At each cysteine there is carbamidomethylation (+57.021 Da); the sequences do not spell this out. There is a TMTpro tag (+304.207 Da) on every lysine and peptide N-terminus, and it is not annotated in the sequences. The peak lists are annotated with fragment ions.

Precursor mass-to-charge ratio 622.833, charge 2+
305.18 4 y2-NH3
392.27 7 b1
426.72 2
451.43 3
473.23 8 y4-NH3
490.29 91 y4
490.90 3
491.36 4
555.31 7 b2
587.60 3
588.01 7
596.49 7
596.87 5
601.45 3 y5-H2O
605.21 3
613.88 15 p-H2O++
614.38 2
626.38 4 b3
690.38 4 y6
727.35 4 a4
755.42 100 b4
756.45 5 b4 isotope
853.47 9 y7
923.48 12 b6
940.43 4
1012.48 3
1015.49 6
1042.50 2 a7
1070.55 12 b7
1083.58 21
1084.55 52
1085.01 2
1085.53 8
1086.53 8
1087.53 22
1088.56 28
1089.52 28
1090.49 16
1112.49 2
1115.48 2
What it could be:
1) SYAEPAFR | 99%
PTMs: only the fixed ones
Theoretical neutral mass: 1243.6522 Da
Cleavages seen: 6 of 7
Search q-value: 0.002
Observed mass: 1243.651 Da
Order taken from the database: P5-A6

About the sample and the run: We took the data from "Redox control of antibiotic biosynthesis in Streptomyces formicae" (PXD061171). Sample origin: Streptomyces formicae. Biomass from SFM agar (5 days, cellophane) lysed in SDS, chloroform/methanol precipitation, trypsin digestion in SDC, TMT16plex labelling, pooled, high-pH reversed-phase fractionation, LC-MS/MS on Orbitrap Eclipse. Sample details: material: whole-cell biomass; medium: SFM agar; time: 5 days growth. Enzymatic digestion was performed using trypsin. Mass spectrometer Orbitrap Eclipse, fragmentation CID. Fragment tolerance: 0.5 m/z.